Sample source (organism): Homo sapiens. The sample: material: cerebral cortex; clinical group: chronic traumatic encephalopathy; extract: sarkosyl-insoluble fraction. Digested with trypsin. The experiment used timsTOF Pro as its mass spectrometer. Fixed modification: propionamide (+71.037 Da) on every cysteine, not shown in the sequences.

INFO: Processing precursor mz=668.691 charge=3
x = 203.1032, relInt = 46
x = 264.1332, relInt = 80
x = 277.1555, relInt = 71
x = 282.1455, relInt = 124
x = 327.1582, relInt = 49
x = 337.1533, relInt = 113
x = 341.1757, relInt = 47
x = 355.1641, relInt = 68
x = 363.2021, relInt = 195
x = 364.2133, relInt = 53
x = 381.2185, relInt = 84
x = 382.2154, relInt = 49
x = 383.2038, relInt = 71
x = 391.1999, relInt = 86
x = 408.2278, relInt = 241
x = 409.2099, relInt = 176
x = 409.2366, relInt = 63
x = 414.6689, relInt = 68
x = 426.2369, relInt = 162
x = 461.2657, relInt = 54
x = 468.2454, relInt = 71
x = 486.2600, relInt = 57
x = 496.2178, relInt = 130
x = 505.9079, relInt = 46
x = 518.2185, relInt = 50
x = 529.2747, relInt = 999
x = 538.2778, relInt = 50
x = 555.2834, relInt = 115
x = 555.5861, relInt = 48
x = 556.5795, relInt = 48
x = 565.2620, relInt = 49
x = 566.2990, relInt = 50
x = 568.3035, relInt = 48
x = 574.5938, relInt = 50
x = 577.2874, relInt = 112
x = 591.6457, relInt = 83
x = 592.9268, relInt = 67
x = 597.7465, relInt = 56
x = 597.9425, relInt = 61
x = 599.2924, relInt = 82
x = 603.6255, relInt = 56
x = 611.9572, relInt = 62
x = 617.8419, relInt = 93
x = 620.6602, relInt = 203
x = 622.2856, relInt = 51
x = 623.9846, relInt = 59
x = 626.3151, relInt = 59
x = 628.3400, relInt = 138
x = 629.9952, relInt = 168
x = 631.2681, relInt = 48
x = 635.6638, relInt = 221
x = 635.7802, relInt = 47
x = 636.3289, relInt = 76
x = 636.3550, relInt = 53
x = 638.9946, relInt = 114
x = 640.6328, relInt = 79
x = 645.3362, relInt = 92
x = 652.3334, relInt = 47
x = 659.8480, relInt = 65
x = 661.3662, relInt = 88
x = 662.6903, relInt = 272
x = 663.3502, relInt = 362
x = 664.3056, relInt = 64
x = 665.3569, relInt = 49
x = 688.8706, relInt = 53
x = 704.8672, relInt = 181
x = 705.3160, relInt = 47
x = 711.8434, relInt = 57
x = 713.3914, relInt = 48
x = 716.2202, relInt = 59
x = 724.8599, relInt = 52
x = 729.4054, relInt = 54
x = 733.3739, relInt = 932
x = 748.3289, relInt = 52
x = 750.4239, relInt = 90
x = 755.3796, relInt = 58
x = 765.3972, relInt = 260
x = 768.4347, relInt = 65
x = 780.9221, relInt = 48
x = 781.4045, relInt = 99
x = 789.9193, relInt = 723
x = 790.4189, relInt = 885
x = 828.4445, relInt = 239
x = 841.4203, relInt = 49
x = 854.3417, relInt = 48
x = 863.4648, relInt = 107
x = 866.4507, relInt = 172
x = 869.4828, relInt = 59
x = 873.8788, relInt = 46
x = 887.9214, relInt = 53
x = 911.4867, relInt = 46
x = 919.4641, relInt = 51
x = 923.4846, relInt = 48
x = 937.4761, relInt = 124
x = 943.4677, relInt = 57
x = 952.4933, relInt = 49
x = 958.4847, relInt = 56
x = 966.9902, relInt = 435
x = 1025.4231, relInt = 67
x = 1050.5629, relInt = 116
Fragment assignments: 529.2747 y6 | 628.3400 y7 | 765.3972 y8 | 383.2038 y8++ | 866.4507 y9 | 704.8672 y14++ | 733.3739 y15++ | 789.9193 y16++ | 635.6638 y19+++ | 426.2369 b4 | 911.4867 b9 | 688.8706 b13++ | 538.2778 y11-H2O++ | 652.3334 y13-H2O++ | 724.8599 y15-NH3++ | 780.9221 y16-H2O++ | 781.4045 y16-NH3++ | 408.2278 b4-H2O | 409.2099 b4-NH3 | 665.3569 b7-H2O | 729.4054 b14-H2O++ | 863.4648 b18-H2O++ | 662.6903 parent-H2O+++ | 790.4189 y16++ isotope
ID: VQ[Ammonia-loss]SKIGSLDNITHVPGGGNK
Confidence: very low, 25%
Observed mass: 2003.051 Da